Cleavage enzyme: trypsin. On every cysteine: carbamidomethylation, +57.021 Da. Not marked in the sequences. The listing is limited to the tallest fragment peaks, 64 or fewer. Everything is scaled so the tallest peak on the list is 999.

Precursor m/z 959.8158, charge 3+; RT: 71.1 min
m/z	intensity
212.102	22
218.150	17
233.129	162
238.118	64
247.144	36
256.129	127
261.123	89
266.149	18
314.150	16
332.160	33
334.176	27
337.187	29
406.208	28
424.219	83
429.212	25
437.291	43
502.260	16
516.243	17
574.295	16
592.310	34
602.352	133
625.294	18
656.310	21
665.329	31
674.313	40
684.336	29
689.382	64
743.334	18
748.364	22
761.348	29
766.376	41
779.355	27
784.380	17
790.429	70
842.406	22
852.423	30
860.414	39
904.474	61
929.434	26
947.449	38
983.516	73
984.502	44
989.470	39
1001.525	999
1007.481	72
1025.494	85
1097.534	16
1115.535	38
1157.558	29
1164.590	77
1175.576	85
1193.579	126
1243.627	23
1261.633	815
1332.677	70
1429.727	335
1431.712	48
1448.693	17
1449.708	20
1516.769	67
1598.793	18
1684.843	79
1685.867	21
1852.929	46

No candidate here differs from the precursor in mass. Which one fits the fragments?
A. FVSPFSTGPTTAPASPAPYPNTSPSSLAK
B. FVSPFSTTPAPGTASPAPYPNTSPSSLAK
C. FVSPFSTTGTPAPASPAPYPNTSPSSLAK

FVSPFSTTGTPAPASPAPYPNTSPSSLAK, candidate C. Counting the matched b and y ions gives 18 for A, 16 for B and 20 for C.

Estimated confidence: secure
Labelled peaks:
* 212.102 = internal PN
* 218.150 = y2
* 233.129 = internal PY-28
* 238.118 = internal GTP-18
* 247.144 = b2
* 256.129 = internal GTP
* 261.123 = internal PY
* 266.149 = internal PAP
* 314.150 = internal SPF-18
* 332.160 = internal SPF
* 334.176 = b3
* 337.187 = internal PAPA
* 424.219 = internal PAPAS
* 429.212 = internal PAPY
* 602.352 = y6
* 665.329 = b6
* 689.382 = y7
* 748.364 = b7-18
* 766.376 = b7
* 790.429 = y8
* 904.474 = y9
* 983.516 = y10-18
* 984.502 = y10-17
* 1001.525 = y10
* 1007.481 = b10-18
* 1025.494 = b10
* 1164.590 = y11
* 1175.576 = b12-18
* 1193.579 = b12
* 1243.627 = y12-18
* 1261.633 = y12
* 1332.677 = y13
* 1429.727 = y14
* 1448.693 = b15
* 1449.708 = b15 isotope
* 1516.769 = y15
* 1598.793 = b17-18
* 1684.843 = y17
* 1852.929 = y19